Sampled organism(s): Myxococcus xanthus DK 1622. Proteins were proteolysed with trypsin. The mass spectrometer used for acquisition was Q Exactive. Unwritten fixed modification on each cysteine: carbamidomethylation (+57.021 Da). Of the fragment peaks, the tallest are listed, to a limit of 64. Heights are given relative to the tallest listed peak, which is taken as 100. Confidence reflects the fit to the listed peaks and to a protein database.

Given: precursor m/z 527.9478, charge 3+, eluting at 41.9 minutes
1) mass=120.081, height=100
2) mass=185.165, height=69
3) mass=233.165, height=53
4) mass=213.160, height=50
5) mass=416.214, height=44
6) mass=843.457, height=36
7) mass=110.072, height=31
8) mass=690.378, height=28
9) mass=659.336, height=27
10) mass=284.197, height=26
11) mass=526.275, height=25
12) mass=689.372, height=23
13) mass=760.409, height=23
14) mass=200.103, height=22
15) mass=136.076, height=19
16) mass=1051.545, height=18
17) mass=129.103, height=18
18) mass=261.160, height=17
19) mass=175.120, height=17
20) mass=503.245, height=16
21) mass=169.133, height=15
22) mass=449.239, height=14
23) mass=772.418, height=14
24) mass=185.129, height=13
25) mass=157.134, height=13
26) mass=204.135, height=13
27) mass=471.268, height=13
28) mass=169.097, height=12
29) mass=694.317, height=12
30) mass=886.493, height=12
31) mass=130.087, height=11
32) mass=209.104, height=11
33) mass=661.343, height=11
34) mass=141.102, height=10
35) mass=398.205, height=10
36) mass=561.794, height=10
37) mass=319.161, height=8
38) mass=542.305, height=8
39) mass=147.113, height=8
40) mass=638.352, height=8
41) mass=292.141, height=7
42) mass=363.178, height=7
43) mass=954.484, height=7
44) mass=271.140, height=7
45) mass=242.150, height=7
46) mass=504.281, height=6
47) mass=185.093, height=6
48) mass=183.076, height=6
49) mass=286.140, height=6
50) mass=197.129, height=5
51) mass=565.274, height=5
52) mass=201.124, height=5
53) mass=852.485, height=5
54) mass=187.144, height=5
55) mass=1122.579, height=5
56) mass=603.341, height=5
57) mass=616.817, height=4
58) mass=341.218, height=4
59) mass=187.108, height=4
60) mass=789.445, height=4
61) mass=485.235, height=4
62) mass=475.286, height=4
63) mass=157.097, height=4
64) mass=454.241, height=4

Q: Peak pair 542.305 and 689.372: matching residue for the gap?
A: Taking the difference yields 147.067, in agreement with phenylalanine (F), residue mass 147.068.

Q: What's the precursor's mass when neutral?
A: It comes to 1580.822 Da, via (m/z − 1.00728) × 3.

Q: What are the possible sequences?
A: FLAQAPGHAFAPQAR - near certain

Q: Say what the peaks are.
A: 110.072: imm. H, 120.081: imm. F, 175.120: y1+, 233.165: a2+, 261.160: b2+, 271.140: AQA internal, 292.141: PGH internal, 363.178: APGH internal, 449.239: y8++, 454.241: y4-NH3+, 471.268: y4+, 526.275: y10++, 542.305: y5+, 561.794: y11++, 661.343: y13++, 689.372: y6+, 760.409: y7+, 954.484: y9+, 1051.545: y10+, 1122.579: y11+